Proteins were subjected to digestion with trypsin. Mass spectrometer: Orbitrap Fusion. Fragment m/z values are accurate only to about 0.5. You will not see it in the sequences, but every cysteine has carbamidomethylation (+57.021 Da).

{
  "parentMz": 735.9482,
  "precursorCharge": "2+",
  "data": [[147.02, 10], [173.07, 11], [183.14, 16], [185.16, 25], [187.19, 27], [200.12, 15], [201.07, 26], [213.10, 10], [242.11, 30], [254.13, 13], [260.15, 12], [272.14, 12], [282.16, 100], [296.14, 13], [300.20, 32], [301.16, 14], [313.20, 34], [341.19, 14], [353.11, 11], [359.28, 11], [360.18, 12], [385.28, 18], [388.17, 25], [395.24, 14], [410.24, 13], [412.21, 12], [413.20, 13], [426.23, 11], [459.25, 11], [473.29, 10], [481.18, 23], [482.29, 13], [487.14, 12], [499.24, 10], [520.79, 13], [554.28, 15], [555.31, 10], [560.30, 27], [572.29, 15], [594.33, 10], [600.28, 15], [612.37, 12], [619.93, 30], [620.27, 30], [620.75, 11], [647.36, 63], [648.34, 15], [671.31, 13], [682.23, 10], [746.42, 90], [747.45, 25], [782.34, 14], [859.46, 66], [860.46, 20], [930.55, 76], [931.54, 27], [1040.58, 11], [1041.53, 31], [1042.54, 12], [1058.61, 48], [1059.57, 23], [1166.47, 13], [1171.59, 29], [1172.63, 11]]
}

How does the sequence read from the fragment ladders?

The precursor is at m/z 735.9482, its charge is 2+, and its neutral mass is 1469.882 Da.

y series, C-terminal end first, starting from the mass of water plus a proton (19.018):
y1 147.02: +128.00 = K/Q
y2 260.15: +113.13 = L/I
y3 359.28: +99.13 = V
y4 473.29: +114.01 = N
y5 560.30: +87.01 = S
y6 647.36: +87.06 = S
y7 746.42: +99.06 = V
y8 859.46: +113.04 = L/I
y9 930.55: +71.09 = A
y10 1058.61: +128.06 = K/Q
y11 1171.59: +112.98 = L/I
Interval from the last y ion to the full peptide (MH+): 299.30 = a mass that would fit L/I + W

Stepping through the b ions from the N-terminus, beginning from a proton (1.007):
b2 201.07: +200.06 = a mass that would fit A + E, or L/I + S, or T + V
b3 300.20: +99.13 = V
b4 413.20: +113.00 = L/I
b6 612.37: +199.17 = a mass that would fit A + K/Q

These singly charged ions give only part of the sequence: (200.06 Da)VL(K/Q)ALVSSNVL(K/Q). Any L could be I.

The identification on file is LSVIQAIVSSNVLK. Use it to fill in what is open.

200.06: LS, 200.116 by calculation
Calculated mass 1469.882 Da; observed 1469.882 Da.

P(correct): 99%
Matched peaks:
- y1, 147.02
- a2, 173.07
- b2-H2O, 183.14
- b2, 201.07
- y2-H2O, 242.11
- y2, 260.15
- a3, 272.14
- b3-H2O, 282.16
- b3, 300.20
- y3-H2O, 341.19
- y3, 359.28
- a4, 385.28
- b4-H2O, 395.24
- b4, 413.20
- y4, 473.29
- y5, 560.30
- b6-H2O, 594.33
- b6, 612.37
- y6, 647.36
- y6 isotope, 648.34
- y7, 746.42
- y7 isotope, 747.45
- y8, 859.46
- y8 isotope, 860.46
- y9, 930.55
- y9 isotope, 931.54
- y10-H2O, 1040.58
- y10-NH3, 1041.53
- y10-NH3 isotope, 1042.54
- y10, 1058.61
- y10 isotope, 1059.57
- y11, 1171.59
- y11 isotope, 1172.63